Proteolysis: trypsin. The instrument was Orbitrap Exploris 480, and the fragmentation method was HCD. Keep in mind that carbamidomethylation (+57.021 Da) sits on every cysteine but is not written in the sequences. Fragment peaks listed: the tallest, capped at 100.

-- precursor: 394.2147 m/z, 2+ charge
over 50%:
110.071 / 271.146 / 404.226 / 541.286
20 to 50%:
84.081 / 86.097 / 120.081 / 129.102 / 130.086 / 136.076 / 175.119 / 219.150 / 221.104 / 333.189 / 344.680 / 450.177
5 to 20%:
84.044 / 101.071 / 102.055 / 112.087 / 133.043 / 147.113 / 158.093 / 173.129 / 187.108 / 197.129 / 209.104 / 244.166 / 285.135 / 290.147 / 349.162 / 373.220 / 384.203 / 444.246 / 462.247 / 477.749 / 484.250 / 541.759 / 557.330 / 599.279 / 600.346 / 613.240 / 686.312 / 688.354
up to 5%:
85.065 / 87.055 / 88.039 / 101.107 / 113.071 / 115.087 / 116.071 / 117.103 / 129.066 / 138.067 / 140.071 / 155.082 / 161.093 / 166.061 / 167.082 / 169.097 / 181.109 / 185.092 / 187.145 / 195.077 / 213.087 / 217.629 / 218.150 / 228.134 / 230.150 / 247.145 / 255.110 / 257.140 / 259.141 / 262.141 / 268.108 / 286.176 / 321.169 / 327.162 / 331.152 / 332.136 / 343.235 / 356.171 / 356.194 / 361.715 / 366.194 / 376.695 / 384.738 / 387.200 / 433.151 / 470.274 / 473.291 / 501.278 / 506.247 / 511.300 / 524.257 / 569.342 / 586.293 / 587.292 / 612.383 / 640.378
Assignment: VFHAGTR [high, 98%]
Precursor mass error: +1.5 ppm
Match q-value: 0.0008
Residues the ladder does not order: G5-T6
Annotation:
y_5 2+	271.15
y_4	404.23
y_5	541.29
immonium H	110.07
immonium F	120.08
a_2	219.15
y_1	175.12
y_6 2+	344.68
y_3	333.19
y_6	688.35
int(FH)	285.14
b_3	384.20
int(HA)	209.10
immonium R-NH3	112.09
int(AG-CO)	101.07
y_1-NH3	158.09
int(FH-CO)	257.14
int(HA-CO)	181.11
b_3-H2O	366.19
y_5-NH3	524.26
b_2	247.15
y_4-NH3	387.20
y_5-H2O 2+	262.14
int(AG)	129.07
y_2-NH3	259.14
int(FHA)	356.17